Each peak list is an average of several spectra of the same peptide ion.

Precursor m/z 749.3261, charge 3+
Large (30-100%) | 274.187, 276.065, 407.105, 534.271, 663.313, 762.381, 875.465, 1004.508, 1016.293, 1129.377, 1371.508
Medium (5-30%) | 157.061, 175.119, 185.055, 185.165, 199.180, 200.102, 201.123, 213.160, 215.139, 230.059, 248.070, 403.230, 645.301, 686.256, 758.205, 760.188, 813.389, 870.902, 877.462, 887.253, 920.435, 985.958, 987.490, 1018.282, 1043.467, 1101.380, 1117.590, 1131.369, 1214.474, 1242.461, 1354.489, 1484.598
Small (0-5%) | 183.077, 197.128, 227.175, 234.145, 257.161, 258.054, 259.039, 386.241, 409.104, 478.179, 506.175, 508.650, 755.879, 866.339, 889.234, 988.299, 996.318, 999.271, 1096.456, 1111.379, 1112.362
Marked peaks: 175.119 (y1); 274.187 (y2); 403.230 (y3); 534.271 (y4); 663.313 (y5); 762.381 (y6); 875.465 (y7); 1004.508 (y8); 1117.590 (y9); 813.389 (y13(2+)); 870.902 (y14(2+)); 920.435 (y15(2+)); 985.958 (y16(2+)); 1043.467 (y17(2+)); 276.065 (b2); 407.105 (b3); 506.175 (b4); 758.205 (b6); 887.253 (b7); 1016.293 (b8); 1129.377 (b9); 1242.461 (b10); 1371.508 (b11); 1484.598 (b12); 257.161 (y2-NH3); 645.301 (y5-H2O); 987.490 (y8-NH3); 258.054 (b2-H2O); 248.070 (a2); 478.179 (a4); 988.299 (a8); 1101.380 (a9); 1214.474 (a10); 185.165 (int(LV-CO)); 199.180 (int(LL-CO)); 213.160 (int(LV)); 227.175 (int(LL))
Candidates:
- C(+57.02)DMVDDEELLELVEMEVR with a sodium ion in place of a proton (+21.982 Da) (unlocalised), 0.99

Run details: Sample origin: Escherichia coli. Fragmentation was carried out by HCD.